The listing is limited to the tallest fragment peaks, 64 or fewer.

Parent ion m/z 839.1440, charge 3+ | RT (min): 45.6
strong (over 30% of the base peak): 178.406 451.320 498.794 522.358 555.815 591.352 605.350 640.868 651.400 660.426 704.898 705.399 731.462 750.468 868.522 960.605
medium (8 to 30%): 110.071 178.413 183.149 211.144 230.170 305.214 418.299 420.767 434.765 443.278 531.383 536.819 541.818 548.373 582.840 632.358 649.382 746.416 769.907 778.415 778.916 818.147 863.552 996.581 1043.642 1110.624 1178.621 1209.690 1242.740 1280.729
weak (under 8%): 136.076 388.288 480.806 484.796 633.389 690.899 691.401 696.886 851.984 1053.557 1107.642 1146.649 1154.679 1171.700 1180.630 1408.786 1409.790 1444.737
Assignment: [TMTpro]-ILEAHQNVAQM[Oxidation]PLVEAK[TMTpro], very high, 99%
Elemental formula: C99[13C]14H189N25[15N]4O32S | Share of listed intensity explained: 76% | Protein match: Fermitin family homolog 1 (FERMT1, Q9BQL6) | Taxon: Homo sapiens | Order not fixed by the main ion series: none
Matched peaks: 960.605 [y6]; 555.815 [b7²⁺]; 651.400 [y3]; 605.350 [b8²⁺]; 522.358 [y2]; 640.868 [b9²⁺]; 705.399 [b10²⁺+i]; 498.794 [b6²⁺]; 451.320 [y1]; 704.898 [b10²⁺]; 750.468 [y4]; 731.462 [b4]; 660.426 [b3]; 868.522 [b5]; 778.916 [b11²⁺+i]; 1043.642 [y7-CH4SO]; 434.765 [b5²⁺]; 418.299 [b1]; 778.415 [b11²⁺]; 1209.690 [b8]; 110.071 [immonium H]; 1242.740 [y9-CH4SO]; 183.149 [internal-PL-CO]; 1110.624 [b7]; 863.552 [y5]; 305.214 [intact tag]; 531.383 [b2]; 996.581 [b6]; 211.144 [internal-PL]; 632.358 [b9-NH3²⁺]; 1280.729 [b9]; 769.907 [b11-NH3²⁺]; 1408.786 [b10]; 1409.790 [b10+i]; 480.806 [y6²⁺]; 1107.642 [y7]; 633.389 [y3-H2O]; 1171.700 [y8-CH4SO]

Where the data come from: The sample was sourced from Homo sapiens. Sample details: strain: HCT116; material: cell lysate; extract: soluble fraction after 48-58 °C heat gradient; multiplexed treatments: water control, O-acetyl-ADP-ribose, ADP-ribose, nicotinamide, NAD, AMP (1 mM each). Cleavage enzyme: trypsin. Fragmentation: HCD; instrument: Orbitrap Fusion Lumos.